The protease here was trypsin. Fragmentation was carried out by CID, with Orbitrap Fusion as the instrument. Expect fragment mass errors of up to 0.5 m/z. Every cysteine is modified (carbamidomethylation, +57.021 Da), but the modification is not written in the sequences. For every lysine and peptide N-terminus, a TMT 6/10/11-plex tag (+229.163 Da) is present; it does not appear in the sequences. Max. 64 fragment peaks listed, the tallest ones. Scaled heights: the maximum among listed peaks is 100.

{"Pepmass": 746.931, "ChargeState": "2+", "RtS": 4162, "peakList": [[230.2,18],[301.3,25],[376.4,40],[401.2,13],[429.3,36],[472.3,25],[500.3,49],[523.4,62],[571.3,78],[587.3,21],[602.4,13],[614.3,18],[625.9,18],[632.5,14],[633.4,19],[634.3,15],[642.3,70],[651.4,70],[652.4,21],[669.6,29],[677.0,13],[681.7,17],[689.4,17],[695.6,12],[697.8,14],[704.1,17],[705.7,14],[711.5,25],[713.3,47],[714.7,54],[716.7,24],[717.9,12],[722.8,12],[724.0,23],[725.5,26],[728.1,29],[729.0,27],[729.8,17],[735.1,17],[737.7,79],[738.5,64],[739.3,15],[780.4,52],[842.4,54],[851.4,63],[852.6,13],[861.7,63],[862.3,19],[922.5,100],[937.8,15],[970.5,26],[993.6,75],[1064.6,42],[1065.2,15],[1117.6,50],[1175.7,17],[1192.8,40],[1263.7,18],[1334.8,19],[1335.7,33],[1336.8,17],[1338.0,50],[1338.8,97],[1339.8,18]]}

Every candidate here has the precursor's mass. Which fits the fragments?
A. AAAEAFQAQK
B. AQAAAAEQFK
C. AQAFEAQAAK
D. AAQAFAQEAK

B
Totals of matched b and y ions: 4 for A, 18 for B, 9 for C and 9 for D.

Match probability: 99%
Ion assignments: y_1 = 376.4 | y_2 = 523.4 | y_3 = 651.4 | y_4 = 780.4 | y_5 = 851.4 | y_6 = 922.5 | y_7 = 993.6 | y_8 = 1064.6 | y_9 = 1192.8 | b_1 = 301.3 | b_2 = 429.3 | b_3 = 500.3 | b_4 = 571.3 | b_5 = 642.3 | b_6 = 713.3 | b_7 = 842.4 | b_8 = 970.5 | b_9 = 1117.6 | y_3-H2O = 633.4 | a_2 = 401.2 | a_3 = 472.3 | prec-H2O 2+ = 737.7 | y_3 13C = 652.4 | y_5 13C = 852.6